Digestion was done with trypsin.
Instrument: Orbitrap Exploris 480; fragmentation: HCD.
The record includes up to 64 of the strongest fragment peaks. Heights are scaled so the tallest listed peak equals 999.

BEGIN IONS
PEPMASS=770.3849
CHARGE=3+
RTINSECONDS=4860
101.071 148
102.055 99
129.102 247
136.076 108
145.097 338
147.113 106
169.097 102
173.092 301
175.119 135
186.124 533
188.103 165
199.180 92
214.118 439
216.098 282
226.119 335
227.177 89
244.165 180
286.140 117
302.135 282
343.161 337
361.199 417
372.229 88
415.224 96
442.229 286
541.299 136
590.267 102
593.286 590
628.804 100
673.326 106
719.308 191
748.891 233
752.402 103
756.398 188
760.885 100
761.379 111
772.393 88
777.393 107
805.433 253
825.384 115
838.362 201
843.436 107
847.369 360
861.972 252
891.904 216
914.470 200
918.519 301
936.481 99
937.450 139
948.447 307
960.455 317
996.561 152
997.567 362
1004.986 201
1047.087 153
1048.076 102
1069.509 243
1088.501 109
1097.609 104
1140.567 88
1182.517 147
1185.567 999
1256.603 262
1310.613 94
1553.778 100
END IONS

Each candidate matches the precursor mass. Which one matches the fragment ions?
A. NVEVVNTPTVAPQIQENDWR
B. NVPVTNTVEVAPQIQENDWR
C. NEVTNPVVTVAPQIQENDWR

Choose A, NVEVVNTPTVAPQIQENDWR. Matched ions (b and y): 16 for A, 12 for B and 12 for C.

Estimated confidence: very likely, 90%
Fragment ions: 175.119 = y1 +R; 361.199 = y2 +W; 590.267 = y4 +ND; 719.308 = y5 +E; 847.369 = y6 +Q; 960.455 = y7 +I; 1185.567 = y9 +PQ; 593.286 = y9++; 1256.603 = y10 +A; 628.804 = y10++; 1553.778 = y13 +PTV; 777.393 = y13++; 214.118 = b2 +NV; 343.161 = b3 +E; 442.229 = b4 +V; 541.299 = b5 +V; 936.481 = b9-H2O; 186.124 = a2; 169.097 = int(AP); 188.103 = int(NT-CO); 216.098 = int(NT); 226.119 = int(PQ); 101.071 = Imm-Q; 102.055 = Imm-E